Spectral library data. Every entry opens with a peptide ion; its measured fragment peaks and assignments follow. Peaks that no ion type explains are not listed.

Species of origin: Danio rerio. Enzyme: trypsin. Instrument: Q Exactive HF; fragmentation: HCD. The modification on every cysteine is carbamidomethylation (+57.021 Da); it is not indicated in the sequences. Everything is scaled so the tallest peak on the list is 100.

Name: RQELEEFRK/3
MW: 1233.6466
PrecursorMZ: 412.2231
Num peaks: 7
147.113 33 y1
285.167 33 b2
414.210 100 b3
450.281 24 y3
527.294 35 b4
579.324 46 y4
708.366 34 y5
Probability: 99%

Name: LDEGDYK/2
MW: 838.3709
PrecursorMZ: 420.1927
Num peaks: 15
147.113 20 y1
201.124 33 a2
229.119 26 b2
245.078 11 internal-DE
284.088 8 internal-DEG-H2O
292.166 6 y2-H2O
302.099 10 internal-DEG
310.177 73 y2
417.126 12 internal-DEGD
425.199 7 y3
482.227 23 y4
593.258 18 y5-H2O
611.268 54 y5
708.282 10 y6-H2O
726.295 100 y6
Probability: 99%